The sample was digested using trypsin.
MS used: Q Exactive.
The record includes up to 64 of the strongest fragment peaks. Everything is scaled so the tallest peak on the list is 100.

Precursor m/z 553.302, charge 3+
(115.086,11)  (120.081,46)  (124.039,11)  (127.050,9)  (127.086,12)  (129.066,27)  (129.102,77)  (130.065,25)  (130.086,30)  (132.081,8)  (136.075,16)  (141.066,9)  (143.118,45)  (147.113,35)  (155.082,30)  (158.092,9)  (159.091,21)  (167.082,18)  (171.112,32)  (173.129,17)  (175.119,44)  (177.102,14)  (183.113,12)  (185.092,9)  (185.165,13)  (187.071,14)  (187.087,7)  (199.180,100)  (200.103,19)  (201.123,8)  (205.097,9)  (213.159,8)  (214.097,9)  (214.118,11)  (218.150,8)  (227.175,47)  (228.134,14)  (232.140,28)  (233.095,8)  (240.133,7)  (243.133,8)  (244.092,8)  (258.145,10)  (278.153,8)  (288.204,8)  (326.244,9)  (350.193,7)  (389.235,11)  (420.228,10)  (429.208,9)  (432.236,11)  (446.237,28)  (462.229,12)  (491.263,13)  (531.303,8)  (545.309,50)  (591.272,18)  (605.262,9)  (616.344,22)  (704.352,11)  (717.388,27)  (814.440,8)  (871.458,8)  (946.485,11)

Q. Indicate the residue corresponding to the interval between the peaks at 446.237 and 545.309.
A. The gap amounts to 99.072; the matching residue is valine (V) at residue mass 99.068.

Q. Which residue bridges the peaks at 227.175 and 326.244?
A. They sit 99.069 apart, and that matches valine (V) (residue mass 99.068).

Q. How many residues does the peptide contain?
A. 17 residues.

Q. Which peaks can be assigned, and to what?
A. 147.113: y1 | 218.150: y2 | 446.237: y4 | 545.309: y5 | 616.344: y6 | 717.388: y7 | 814.440: y8 | 871.458: y9 | 227.175: b2 | 326.244: b3 | 129.102: y1-18 | 130.086: y1-17 | 201.123: y2-17 | 429.208: y4-17 | 350.193: y7-18^2+ | 199.180: a2 | 228.134: int VAG | 244.092: int GEG | 120.081: imm F

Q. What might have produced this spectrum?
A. LIVAGFGEGPTAVNNAK (prob. 99%)
Further peaks fit a co-eluting peptide: EMEVPKELIEASER (3+), giving 175.119: y1 | 462.229: y4 | 591.272: y5 | 704.352: y6 | 946.485: y8